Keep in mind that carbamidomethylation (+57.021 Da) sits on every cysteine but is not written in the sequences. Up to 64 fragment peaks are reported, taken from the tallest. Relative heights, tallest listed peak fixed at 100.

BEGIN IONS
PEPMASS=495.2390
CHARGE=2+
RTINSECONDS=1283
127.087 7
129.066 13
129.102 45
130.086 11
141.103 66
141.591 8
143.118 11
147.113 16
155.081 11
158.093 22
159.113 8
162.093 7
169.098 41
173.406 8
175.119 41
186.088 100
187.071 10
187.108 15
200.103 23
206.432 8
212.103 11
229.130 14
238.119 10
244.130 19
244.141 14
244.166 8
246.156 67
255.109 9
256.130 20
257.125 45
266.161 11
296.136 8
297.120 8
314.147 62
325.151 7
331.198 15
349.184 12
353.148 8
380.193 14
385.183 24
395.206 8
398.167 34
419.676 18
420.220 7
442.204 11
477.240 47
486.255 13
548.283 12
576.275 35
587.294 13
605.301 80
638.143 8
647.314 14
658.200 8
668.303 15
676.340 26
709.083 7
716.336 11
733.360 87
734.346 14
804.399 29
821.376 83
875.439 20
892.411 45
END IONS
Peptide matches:
1. (carb)-AAAGAGAGASSR - 90%
Modifications: carbamylation on the N-terminus; Chemical formula: C37H64N16O16; Theoretical neutral mass: 988.4686 Da; Share of listed intensity explained: 48%; Protein's organism: Homo sapiens; Measured neutral mass: 988.463 Da; Residues the ladder does not order: none
Ion assignments:
* 175.12 = y1
* 349.18 = y3
* 420.22 = y4
* 477.24 = y5
* 548.28 = y6
* 605.30 = y7
* 676.34 = y8
* 733.36 = y9
* 804.40 = y10
* 875.44 = y11
* 186.09 = b2
* 257.13 = b3
* 314.15 = b4
* 385.18 = b5
* 442.20 = b6
* 244.14 = y2-H2O
* 587.29 = y7-H2O
* 716.34 = y9-NH3
* 296.14 = b4-H2O
* 158.09 = a2
* 229.13 = a3
* 129.07 = internal AG
* 200.10 = internal AAG

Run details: The specimen is from Homo sapiens. Sample conditions: clinical group: histologically normal; time: fetal; material: brain; extract: basic reversed-phase peptide fractionation; method: basic reversed-phase fractionation, LTQ Orbitrap Elite; fraction: 15. Proteins were digested with trypsin. Fragmented by HCD.